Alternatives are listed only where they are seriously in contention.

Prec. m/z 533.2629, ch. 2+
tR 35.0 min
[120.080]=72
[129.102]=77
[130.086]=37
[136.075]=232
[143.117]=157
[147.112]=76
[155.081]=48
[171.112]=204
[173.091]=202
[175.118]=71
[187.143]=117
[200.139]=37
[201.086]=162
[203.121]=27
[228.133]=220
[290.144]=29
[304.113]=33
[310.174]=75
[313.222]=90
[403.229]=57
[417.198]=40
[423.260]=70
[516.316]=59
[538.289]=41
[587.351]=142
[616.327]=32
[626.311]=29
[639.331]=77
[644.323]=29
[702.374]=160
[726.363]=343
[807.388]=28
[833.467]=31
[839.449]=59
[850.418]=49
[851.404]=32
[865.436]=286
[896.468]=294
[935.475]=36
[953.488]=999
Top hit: AEYDALLDR [confident]
Chemical formula: C46H72N12O17
Monoisotopic mass: 1064.5138 Da
Precursor mass error: -2.4 ppm
Matched intensity: 29%
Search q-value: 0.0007
Protein match: SH3 domain-containing protein (cdap-2, Q6A573)
Location: 527-535
Organism: Caenorhabditis elegans
Observed mass: 1064.511 Da
Order not fixed by the main ion series: A1-E2
Peak labels: 136.075: imm(Y); 173.091: a2; 175.118: y1; 201.086: b2; 290.144: y2; 403.229: y3; 516.316: y4; 587.351: y5; 702.374: y6; 865.436: y7

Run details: The sample comes from Caenorhabditis elegans. Cleaved with trypsin. Recorded with HCD fragmentation (instrument: Orbitrap Exploris 480).